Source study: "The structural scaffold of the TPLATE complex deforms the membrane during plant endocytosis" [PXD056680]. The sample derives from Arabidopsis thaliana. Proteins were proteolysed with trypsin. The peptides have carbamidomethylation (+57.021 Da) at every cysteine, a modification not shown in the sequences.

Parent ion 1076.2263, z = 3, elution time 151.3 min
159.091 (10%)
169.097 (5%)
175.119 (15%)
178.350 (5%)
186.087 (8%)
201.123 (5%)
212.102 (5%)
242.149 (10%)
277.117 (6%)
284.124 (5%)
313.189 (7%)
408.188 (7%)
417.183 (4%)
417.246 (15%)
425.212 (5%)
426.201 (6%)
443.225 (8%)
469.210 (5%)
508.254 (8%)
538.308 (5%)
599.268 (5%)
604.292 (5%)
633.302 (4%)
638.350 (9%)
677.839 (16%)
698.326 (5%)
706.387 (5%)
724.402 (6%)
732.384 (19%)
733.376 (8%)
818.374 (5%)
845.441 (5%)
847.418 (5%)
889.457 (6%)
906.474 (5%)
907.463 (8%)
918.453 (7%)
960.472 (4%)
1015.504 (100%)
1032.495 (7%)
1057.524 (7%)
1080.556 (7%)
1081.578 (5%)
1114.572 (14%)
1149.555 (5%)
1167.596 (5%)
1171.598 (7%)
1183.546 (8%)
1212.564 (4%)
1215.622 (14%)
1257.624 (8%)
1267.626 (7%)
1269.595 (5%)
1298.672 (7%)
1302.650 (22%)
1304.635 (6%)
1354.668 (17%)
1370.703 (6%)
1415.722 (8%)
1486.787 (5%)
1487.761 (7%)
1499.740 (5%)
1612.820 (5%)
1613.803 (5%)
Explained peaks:
y1+ +R 175.119
y3+ +LE 417.246
y6+ +SLD 732.384
y7+ +D 847.418
y8+ +A 918.453
y9+ +P 1015.504
y9++ 508.254
y10+ +V 1114.572
y11+ +T 1215.622
y12+ +S 1302.650
y13+ +L 1415.722
y14+ +A 1486.787
b2+ +GQ 186.087
b5+ +GSL 443.225
b8+ +PAL 724.402
b11+ +ENI 1080.556
b12+ +S 1167.596
b15+ +FGQ 1499.740
b16+ +L 1612.820
b5-H2O+ 425.212
b5-NH3+ 426.201
b8-H2O+ 706.387
b14-NH3+ 1354.668
PA internal 169.097
SL internal 201.123
QL internal 242.149
PAD internal 284.124
LQA internal 313.189
PADSLD internal 599.268
PALENI internal 638.350
Candidate: GQGSLPALENISFGQLQALSTVPADSLDLER, probability 99%
Modifications: none; Molecular formula: C140H228N38O49; Cleavages seen: 18 of 30; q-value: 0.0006; Measured neutral mass: 3225.657 Da; Residues whose order the peaks leave open: G1-Q2, G3-L5, P6-L8, E9-I11, F13-Q15, S26-D28, L29-E30